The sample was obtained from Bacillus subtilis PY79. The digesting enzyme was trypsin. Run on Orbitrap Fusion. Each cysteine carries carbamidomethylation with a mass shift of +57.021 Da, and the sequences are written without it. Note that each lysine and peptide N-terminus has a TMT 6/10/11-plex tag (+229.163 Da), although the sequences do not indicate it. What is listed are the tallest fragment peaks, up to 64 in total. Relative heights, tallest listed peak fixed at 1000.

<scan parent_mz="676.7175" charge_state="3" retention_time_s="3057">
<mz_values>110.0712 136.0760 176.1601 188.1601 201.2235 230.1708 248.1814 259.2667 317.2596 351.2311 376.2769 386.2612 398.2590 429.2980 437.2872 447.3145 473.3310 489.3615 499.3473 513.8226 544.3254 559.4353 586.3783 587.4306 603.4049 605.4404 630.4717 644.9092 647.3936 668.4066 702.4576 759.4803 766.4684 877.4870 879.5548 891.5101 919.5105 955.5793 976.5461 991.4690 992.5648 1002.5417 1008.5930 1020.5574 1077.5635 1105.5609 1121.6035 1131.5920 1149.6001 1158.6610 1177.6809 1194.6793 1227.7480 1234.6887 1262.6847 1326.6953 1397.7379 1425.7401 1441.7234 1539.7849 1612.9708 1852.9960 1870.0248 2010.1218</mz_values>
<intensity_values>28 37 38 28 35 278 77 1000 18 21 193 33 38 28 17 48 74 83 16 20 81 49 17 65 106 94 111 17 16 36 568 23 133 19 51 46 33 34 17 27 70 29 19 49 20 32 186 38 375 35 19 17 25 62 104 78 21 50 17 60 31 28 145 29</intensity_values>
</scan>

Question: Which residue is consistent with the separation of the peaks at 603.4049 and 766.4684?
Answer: A difference of 163.0635 is observed; it matches tyrosine (Y), residue mass 163.0633.

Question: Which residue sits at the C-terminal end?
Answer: It is lysine (K).

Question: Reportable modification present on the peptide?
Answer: Yes, it is modified: deamidation on N2.

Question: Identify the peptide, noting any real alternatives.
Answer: KN(+0.98)GCTEIYNLK
Est. probability: 0.99

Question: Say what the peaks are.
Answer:
  136.0760 immonium Y
  230.1708 tag ion
  376.2769 y1
  489.3615 y2
  559.4353 a1
  586.3783 y3-NH3
  587.4306 b1
  603.4049 y3
  702.4576 b2
  759.4803 b3
  766.4684 y4
  879.5548 y5
  891.5101 a4
  919.5105 b4
  992.5648 a5
  1002.5417 b5-H2O
  1008.5930 y6
  1020.5574 b5
  1121.6035 a6
  1131.5920 b6-H2O
  1149.6001 b6
  1234.6887 a7
  1262.6847 b7
  1326.6953 y9
  1425.7401 b8
  1441.7234 y10
  1539.7849 b9

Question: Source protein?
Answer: Uncharacterized protein YqhL (yqhL, P54510), residues 102 to 112.